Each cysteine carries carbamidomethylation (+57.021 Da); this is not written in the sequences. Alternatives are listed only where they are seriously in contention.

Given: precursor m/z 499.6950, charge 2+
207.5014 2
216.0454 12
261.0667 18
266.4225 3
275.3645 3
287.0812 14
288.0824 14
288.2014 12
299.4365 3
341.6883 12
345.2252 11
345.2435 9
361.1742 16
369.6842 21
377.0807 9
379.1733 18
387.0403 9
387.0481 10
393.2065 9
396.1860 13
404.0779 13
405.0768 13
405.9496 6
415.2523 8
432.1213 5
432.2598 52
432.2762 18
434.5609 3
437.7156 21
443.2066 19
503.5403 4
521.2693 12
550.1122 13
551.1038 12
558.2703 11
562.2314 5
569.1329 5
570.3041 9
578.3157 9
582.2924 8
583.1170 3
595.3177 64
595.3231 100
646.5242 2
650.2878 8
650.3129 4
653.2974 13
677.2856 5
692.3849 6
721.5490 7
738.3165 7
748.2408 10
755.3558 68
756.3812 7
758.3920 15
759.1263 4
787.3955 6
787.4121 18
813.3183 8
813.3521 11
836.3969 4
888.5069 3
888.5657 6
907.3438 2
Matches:
- Y(+79.97)CYSGLR, 80%
- Y(+79.97)CYSGIR, 15%
Identified fragments for the first candidate: 216.0454 is a1, 288.2014 is y2, 345.2252 is y3, 432.2598 is y4, 595.3177 is y5, 738.3165 is y6-NH3, 755.3558 is y6

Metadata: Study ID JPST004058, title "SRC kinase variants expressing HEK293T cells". Material from Homo sapiens was analysed. Experimental condition: strain: HEK293T; material: cell lysate; extract: TiO2 phosphopeptide enrichment. Protein digestion was performed with trypsin.